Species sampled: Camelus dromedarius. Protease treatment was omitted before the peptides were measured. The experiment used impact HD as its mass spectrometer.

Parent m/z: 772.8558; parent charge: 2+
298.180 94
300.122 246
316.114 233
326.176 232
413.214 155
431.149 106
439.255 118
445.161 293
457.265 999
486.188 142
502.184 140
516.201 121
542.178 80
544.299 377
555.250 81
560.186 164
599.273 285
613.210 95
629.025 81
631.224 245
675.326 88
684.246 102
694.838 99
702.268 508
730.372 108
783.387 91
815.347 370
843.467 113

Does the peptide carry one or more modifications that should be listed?
The answer is no.

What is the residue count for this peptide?
Length: 15 residues.

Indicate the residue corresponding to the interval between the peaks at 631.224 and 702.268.
Between the peaks lies a gap of 71.044, matching alanine (A), for which the residue mass is 71.037.

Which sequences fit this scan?
1. DAEEDAALGESPDLL: 99%

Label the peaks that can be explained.
  300.122 internal-SPD
  316.114 b3
  439.255 y4-H2O
  445.161 b4
  457.265 y4
  542.178 b5-H2O
  544.299 y5
  560.186 b5
  613.210 b6-H2O
  631.224 b6
  684.246 b7-H2O
  702.268 b7
  730.372 y7
  815.347 b8
  843.467 y8

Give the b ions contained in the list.
b3, b4, b5, b6, b7 and b8.